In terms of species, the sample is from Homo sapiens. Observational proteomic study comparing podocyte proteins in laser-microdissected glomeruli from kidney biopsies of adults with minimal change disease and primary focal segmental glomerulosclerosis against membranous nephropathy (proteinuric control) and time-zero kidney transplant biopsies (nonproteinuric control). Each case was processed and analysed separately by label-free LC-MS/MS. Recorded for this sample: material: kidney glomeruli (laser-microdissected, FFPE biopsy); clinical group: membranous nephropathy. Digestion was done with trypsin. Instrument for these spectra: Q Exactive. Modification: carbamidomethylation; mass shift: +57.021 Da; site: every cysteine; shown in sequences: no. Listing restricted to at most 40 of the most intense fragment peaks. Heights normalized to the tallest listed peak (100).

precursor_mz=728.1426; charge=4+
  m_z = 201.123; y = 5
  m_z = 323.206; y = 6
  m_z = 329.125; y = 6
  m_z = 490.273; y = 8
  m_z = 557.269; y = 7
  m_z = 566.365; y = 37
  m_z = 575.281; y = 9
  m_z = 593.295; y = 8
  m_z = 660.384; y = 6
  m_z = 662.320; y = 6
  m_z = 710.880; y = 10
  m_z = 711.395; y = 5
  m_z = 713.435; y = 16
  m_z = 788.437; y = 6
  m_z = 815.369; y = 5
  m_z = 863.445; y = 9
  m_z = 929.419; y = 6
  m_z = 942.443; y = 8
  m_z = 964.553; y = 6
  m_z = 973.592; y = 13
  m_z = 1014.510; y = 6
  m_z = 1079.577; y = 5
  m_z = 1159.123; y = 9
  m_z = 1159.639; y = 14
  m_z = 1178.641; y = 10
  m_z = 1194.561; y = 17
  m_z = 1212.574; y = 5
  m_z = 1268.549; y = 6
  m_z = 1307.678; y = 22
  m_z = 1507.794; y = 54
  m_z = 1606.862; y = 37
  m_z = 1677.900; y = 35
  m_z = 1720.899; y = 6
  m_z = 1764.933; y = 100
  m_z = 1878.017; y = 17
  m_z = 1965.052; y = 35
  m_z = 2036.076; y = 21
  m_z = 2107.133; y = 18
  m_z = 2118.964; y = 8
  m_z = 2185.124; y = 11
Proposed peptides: {"ATFSSVPLAASISAVSLEVAQPGPSNRPR": "90%"}
PTMs: none
Elemental formula: C127H209N37O41
Theoretical neutral mass: 2908.5407 Da
Explained intensity: 66%
Bond coverage: 13 of 28
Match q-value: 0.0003
Protein: Basement membrane-specific heparan sulfate proteoglycan core protein (HSPG2, P98160)
Residues: 1495-1523
Taxon: Homo sapiens
Residues the ladder does not order: A1-V6, P7-L8, A20-R29
Annotation: 1764.933 (y17); 1507.794 (y14); 1606.862 (y15); 1677.900 (y16); 1965.052 (y19); 1307.678 (y12); 2036.076 (y20); 2107.133 (y21); 1878.017 (y18); 1178.641 (y11); 710.880 (y13++); 575.281 (b6-H2O); 1159.123 (y23++); 863.445 (y8-NH3); 593.295 (b6); 1014.510 (b11-H2O); 1079.577 (y10); 201.123 (internal SI)